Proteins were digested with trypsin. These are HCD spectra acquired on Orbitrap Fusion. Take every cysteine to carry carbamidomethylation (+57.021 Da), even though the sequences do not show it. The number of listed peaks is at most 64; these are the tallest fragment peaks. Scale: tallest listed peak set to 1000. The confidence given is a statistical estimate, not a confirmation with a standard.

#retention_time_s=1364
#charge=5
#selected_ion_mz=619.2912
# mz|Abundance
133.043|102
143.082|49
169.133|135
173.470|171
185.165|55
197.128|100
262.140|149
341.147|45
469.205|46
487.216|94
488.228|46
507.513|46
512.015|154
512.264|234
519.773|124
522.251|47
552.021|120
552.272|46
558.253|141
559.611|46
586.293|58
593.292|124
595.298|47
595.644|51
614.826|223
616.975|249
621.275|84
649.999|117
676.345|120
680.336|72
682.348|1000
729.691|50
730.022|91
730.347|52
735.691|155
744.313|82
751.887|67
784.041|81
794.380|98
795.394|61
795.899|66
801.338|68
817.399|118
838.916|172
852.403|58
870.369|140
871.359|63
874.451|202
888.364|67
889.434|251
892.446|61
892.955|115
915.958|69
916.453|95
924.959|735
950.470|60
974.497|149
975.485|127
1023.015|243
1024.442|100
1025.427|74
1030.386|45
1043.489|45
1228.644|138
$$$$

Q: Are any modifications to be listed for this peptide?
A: No, nothing to report.

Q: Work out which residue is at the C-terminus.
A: K, that is, lysine.

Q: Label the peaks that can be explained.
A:
y2	262.140
y6	676.345
y8	874.451
y11	1228.644
y11 2+	614.826
y13 2+	751.887
y14 2+	795.394
y15 2+	838.916
y15 3+	559.611
y16 2+	889.434
y16 3+	593.292
y17 2+	924.959
y17 3+	616.975
y18 2+	974.497
y18 3+	649.999
y19 2+	1023.015
y19 3+	682.348
y20 3+	735.691
b2	143.082
b5	487.216
b6	558.253
b8	744.313
b9	801.338
b10	888.364
y17-H2O 2+	915.958
y17-NH3 2+	916.453
b4-H2O	341.147
b5-H2O	469.205
b10-H2O	870.369
b11-H2O	1030.386
internal PV-CO	169.133
internal PV	197.128
imm C(cam)	133.043
y14 2+ 13C	795.899

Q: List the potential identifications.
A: AASEQAGEGSCPVATSSHHPEKPTSVLDDK 99%

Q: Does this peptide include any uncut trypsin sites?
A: None.